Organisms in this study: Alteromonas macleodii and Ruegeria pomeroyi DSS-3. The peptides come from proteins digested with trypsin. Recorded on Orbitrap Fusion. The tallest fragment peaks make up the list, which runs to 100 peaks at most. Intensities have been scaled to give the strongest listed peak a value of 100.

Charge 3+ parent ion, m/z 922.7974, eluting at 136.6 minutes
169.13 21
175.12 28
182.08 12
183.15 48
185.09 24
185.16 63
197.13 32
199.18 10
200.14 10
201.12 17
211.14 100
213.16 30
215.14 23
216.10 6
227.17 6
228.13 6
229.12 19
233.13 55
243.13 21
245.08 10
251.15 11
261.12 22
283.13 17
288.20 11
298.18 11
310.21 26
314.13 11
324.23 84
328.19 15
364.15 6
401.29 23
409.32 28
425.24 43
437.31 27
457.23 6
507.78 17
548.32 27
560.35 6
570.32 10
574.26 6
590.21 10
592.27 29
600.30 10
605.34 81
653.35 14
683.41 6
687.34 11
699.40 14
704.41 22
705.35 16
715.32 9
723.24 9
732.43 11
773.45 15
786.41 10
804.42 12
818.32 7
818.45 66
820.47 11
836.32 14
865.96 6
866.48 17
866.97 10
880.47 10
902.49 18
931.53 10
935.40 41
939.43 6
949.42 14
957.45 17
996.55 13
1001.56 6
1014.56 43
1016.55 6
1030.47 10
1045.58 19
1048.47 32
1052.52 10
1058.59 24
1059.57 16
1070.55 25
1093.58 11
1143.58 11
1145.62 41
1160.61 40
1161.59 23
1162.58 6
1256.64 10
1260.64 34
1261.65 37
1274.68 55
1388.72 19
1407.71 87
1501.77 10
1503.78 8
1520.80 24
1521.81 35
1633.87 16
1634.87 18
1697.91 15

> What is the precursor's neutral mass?
Using (m/z − 1.00728) × 3, the mass is 2765.370 Da.

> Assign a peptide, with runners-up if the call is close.
VIDEDTFDLITTEPYPLVLHTATY
How sure: near certain

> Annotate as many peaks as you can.
182.08 [y1], 283.13 [y2], 592.27 [y5], 705.35 [y6], 804.42 [y7], 1014.56 [y9], 507.78 [y9^2+], 1274.68 [y11], 213.16 [b2], 328.19 [b3], 457.23 [b4], 935.40 [b8], 1048.47 [b9], 574.26 [y5-18], 687.34 [y6-18], 786.41 [y7-18], 996.55 [y9-18], 1030.47 [b9-18], 185.16 [a2], 310.21 [int(PLV)], 364.15 [int(DTF)], 560.35 [int(PLVLH)], 683.41 [int(PYPLVL)]

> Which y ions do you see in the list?
y1, y2, y5, y6, y7, y9 and y11.

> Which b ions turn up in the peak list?
b2, b3, b4, b8 and b9.